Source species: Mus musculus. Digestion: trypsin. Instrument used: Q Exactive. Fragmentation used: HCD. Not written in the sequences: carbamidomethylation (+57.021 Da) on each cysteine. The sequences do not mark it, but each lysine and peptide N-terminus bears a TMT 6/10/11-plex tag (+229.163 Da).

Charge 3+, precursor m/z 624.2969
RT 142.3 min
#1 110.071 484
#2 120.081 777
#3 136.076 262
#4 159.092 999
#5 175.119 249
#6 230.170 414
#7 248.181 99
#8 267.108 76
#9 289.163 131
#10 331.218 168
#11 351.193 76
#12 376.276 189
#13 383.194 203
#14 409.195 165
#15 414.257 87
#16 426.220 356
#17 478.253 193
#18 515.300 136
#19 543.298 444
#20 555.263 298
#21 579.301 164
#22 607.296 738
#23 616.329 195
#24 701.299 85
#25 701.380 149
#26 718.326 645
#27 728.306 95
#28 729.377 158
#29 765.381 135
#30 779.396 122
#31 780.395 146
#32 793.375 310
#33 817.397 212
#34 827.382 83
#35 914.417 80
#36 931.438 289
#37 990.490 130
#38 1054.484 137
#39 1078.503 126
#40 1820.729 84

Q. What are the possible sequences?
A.
#1 TM(ox)EWFNVYEHNR (high, 99%)

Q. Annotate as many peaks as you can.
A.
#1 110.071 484 [immonium H]
#2 120.081 777 [immonium F]
#3 136.076 262 [immonium Y]
#4 159.092 999 [immonium W]
#5 175.119 249 [y1]
#6 230.170 414 [whole tag]
#7 248.181 99 [unassigned]
#8 267.108 76 [EH internal]
#9 289.163 131 [y2]
#10 331.218 168 [b1]
#11 351.193 76 [unassigned]
#12 376.276 189 [unassigned]
#13 383.194 203 [unassigned]
#14 409.195 165 [unassigned]
#15 414.257 87 [b2-CH4SO]
#16 426.220 356 [y3]
#17 478.253 193 [b2]
#18 515.300 136 [unassigned]
#19 543.298 444 [b3-CH4SO]
#20 555.263 298 [y4]
#21 579.301 164 [a3]
#22 607.296 738 [b3]
#23 616.329 195 [unassigned]
#24 701.299 85 [y5-NH3]
#25 701.380 149 [unassigned]
#26 718.326 645 [y5]
#27 728.306 95 [unassigned]
#28 729.377 158 [b4-CH4SO]
#29 765.381 135 [a4]
#30 779.396 122 [unassigned]
#31 780.395 146 [unassigned]
#32 793.375 310 [b4]
#33 817.397 212 [y6]
#34 827.382 83 [unassigned]
#35 914.417 80 [y7-NH3]
#36 931.438 289 [y7]
#37 990.490 130 [b6-CH4SO]
#38 1054.484 137 [b6]
#39 1078.503 126 [y8]
#40 1820.729 84 [unassigned]

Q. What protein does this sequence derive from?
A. Myosin-binding protein C, fast-type (Mybpc2, Q5XKE0), residues 971 to 982.

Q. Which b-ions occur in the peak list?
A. b1, b2, b3, b4 and b6.

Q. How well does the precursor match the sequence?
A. Since the calculated m/z is 624.2963, the error works out to +0.9 ppm.